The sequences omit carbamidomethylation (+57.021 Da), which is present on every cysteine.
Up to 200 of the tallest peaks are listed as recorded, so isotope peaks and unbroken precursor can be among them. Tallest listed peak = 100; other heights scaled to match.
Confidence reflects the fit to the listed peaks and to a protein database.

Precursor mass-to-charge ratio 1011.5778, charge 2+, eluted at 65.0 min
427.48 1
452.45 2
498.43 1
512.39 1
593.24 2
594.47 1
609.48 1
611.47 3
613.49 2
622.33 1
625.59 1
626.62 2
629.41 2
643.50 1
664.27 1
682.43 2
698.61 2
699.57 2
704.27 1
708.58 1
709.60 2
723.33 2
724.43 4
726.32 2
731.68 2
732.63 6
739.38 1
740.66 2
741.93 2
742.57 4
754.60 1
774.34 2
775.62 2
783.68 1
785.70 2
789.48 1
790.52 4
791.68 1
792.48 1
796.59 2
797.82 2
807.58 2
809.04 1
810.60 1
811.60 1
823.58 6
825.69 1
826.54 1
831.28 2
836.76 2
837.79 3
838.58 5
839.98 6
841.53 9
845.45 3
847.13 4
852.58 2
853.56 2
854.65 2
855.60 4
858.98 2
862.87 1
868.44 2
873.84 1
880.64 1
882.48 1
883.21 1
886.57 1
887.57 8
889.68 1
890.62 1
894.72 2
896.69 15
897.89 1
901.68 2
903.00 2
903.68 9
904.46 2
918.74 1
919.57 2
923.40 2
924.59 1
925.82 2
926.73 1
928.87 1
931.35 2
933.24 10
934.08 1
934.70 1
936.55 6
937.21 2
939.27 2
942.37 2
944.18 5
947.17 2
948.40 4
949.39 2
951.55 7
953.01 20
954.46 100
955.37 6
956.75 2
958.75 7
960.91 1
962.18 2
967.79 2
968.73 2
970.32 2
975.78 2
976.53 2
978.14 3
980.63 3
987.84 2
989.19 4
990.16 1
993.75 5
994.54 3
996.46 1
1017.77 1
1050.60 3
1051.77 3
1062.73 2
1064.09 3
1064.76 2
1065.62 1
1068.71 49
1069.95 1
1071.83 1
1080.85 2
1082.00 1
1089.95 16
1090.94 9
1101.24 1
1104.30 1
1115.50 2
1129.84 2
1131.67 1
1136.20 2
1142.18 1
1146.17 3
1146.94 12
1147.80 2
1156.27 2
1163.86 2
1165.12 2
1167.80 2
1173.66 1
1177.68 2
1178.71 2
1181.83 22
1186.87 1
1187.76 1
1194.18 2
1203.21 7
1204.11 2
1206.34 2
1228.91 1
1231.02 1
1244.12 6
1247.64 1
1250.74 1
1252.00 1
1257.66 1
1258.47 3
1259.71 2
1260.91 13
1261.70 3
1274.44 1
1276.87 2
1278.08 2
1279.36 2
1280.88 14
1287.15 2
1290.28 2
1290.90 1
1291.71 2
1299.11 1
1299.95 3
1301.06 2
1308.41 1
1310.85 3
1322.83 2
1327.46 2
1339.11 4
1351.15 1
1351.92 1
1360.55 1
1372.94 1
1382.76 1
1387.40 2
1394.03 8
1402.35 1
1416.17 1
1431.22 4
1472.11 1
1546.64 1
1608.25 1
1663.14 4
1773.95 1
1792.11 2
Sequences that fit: {"EAVDTLIVIPNDRILEIV": "99%"}
Chemical formula: C91H156N22O29
Error: +0.1 ppm
Matched intensity: 22%
Bond coverage: 8 of 17
Protein: Cell division protein FtsZ (ftsZ, P17865)
Location: 156-173
Protein's organism: Bacillus subtilis
Neutral mass: 2021.141 Da
Peptide ends: one end was not made by the enzyme
Stretches of unproven order: A2-L6, P10-L15
Labelled peaks:
mz,ion
611.47,b6-H2O
724.43,b7-H2O
823.58,b8-H2O
841.53,b8
896.69,b16++
947.17,y17++
953.01,b17++
1068.71,y9
1181.83,y10
1280.88,y11
1394.03,y12
1663.14,b15

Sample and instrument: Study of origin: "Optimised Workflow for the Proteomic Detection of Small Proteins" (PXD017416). Sample organism: Bacillus subtilis subsp. subtilis str. 168. Conditions of this sample: strain: 168 trp+; material: cells (intracellular proteins); extract: Lys-C digest; method: LTQ Orbitrap Elite, CID. Fragmentation method: CID. Expect fragment mass errors of up to 0.5 m/z.